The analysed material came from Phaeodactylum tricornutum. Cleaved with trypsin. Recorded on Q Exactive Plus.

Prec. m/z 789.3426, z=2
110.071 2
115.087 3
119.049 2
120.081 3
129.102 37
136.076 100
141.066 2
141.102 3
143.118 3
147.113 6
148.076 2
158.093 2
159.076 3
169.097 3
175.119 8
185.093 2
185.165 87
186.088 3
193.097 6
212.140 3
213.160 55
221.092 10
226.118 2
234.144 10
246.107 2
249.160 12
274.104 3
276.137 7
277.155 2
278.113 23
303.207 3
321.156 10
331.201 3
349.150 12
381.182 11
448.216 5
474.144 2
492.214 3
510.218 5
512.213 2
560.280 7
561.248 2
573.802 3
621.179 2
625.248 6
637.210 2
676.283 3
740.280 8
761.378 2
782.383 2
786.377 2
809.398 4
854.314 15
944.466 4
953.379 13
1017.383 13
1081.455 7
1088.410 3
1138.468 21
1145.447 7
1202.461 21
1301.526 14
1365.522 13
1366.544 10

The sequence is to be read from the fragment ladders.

The precursor's neutral mass is 1576.671 Da, given m/z 789.3426 and charge 2+.

From a start of water plus a proton (19.018), the y ions read from the C-terminal end:
y2 234.144: +215.126 = a gap that could be K + S
y3 381.182: +147.038 = M(+15.99)
y4 510.218: +129.036 = E
y5 625.248: +115.030 = D
y6 740.280: +115.032 = D
y7 854.314: +114.034 = N
y8 1017.383: +163.069 = Y
y9 1088.410: +71.027 = A
y10 1145.447: +57.037 = G
y11 1202.461: +57.014 = G
y12 1365.522: +163.061 = Y
Spacing between the final y ion and MH+: 212.16 = a gap that could be L/I + V

The steps fix [gap 212.16]YGGAYNDDEM(+15.99)[gap 215.126], where a mass stands for residues that they leave open.

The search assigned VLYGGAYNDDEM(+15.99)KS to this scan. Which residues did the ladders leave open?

212.16 Da is VL, whose residues add up to 212.152.
215.126 Da is KS, whose residues add up to 215.127.
Calculated mass 1576.672 Da; observed 1576.671 Da.

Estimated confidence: 0.99
Explained peaks: immonium Y (136.08); a2 (185.17); b2 (213.16); YN internal (278.11); y11 (1202.46); y11-CH4SO (1138.47); y7 (854.31); y12-CH4SO (1301.53); y8 (1017.38); y12 (1365.52); y8-CH4SO (953.38); LY-CO internal (249.16); AYN internal (349.15); y3 (381.18); y2 (234.14); YG internal (221.09); y6 (740.28); y10 (1145.45); M(+15.99)K internal (276.14); YG-CO internal (193.10); y5 (625.25); y4 (510.22); GGA internal (186.09); y9 (1088.41); y4-H2O (492.21); y5-CH4SO (561.25); NDDE internal (474.14); LY internal (277.16)